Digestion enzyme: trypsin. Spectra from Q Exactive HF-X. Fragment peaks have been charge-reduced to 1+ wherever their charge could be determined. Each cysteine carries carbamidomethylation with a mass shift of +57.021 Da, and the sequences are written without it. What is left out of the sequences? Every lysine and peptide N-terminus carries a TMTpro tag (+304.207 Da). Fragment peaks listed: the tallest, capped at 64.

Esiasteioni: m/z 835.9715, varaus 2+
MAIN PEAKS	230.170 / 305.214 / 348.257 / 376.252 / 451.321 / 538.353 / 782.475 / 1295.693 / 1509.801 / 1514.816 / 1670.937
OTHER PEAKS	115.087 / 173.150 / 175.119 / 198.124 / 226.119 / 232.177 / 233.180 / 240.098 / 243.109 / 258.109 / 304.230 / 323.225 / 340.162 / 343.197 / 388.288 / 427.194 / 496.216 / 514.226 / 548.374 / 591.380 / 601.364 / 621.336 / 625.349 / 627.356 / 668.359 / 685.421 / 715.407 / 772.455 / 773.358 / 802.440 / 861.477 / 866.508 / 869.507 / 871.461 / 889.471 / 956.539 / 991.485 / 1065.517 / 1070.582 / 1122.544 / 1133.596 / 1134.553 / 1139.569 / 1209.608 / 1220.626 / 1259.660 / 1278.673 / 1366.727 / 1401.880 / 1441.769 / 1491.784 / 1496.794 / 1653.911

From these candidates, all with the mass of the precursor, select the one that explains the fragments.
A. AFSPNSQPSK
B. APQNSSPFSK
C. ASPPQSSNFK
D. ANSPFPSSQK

Best fit: B
Number of matched b and y ions: 6 for A, 15 for B, 4 for C and 4 for D.

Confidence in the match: 0.99
Identified fragments: 451.321: y1; 538.353: y2; 685.421: y3; 782.475: y4; 869.507: y5; 956.539: y6; 1070.582: y7; 1295.693: y9; 376.252: b1; 601.364: b3; 715.407: b4; 802.440: b5; 889.471: b6; 1133.596: b8; 1220.626: b9; 1278.673: y9-NH3; 871.461: b6-H2O; 348.257: a1; 861.477: a6; 1670.937: p; 198.124: int. PQ-CO; 226.119: int. PQ; 243.109: int. QN; 340.162: int. PQN; 427.194: int. PQNS; 514.226: int. PQNSS; 305.214: tag ion